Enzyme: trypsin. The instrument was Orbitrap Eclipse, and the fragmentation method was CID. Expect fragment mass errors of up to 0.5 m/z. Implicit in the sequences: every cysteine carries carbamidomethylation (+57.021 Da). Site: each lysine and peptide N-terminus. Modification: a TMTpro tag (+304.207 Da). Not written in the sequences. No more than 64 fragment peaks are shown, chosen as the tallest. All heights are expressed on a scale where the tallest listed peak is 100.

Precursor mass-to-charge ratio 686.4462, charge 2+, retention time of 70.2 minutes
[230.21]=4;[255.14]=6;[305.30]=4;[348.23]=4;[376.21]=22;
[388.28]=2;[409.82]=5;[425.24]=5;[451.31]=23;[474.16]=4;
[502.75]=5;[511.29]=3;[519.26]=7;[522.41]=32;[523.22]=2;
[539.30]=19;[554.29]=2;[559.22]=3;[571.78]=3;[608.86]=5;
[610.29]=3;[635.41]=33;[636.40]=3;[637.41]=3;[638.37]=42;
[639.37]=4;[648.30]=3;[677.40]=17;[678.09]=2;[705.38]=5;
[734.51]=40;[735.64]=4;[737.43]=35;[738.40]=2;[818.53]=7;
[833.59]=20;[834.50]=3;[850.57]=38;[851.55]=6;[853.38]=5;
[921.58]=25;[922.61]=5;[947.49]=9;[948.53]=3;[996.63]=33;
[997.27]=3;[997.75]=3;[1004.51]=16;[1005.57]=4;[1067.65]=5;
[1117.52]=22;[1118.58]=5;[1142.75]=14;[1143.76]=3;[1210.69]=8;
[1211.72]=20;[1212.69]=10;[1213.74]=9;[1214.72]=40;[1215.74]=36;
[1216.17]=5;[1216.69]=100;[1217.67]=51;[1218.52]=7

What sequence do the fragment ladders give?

Precursor m/z 686.4462, charge 2+, neutral mass 1370.878 Da.

Start at 19.018 (water plus a proton) and follow the y series from the C-terminus:
y1 451.31: +432.29 = K(+304.21)
y2 522.41: +71.10 = A
y3 635.41: +113.00 = L/I
y4 734.51: +99.10 = V
y5 833.59: +99.08 = V
y6 996.63: +163.04 = Y
Delta (MH+ - last y): 375.26 = A with the terminal +304.21

The b series is read from the N-terminus and starts from a proton (1.007):
b1 376.21: +375.20 = A with the terminal +304.21
b2 539.30: +163.09 = Y
b3 638.37: +99.07 = V
b4 737.43: +99.06 = V
b5 850.57: +113.14 = L/I
b6 921.58: +71.01 = A
MH+ - H2O - last b ion: 432.29 = K(+304.21)

Assigned peptide AYVVLAK, theoretical mass 1370.878 Da. The ladders do not distinguish L from I.

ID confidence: secure
Assigned peaks: a1 = 348.23, b1 = 376.21, y1 = 451.31, a2 = 511.29, y2 = 522.41, y2 iso1 = 523.22, b2 = 539.30, a3 = 610.29, y3 = 635.41, y3 iso1 = 636.40, b3 = 638.37, b3 iso1 = 639.37, parent-H2O²⁺ = 677.40, y4 = 734.51, y4 iso1 = 735.64, b4 = 737.43, b4 iso1 = 738.40, y5 = 833.59, y5 iso1 = 834.50, b5 = 850.57, b5 iso1 = 851.55, b6 = 921.58, b6 iso1 = 922.61, y6 = 996.63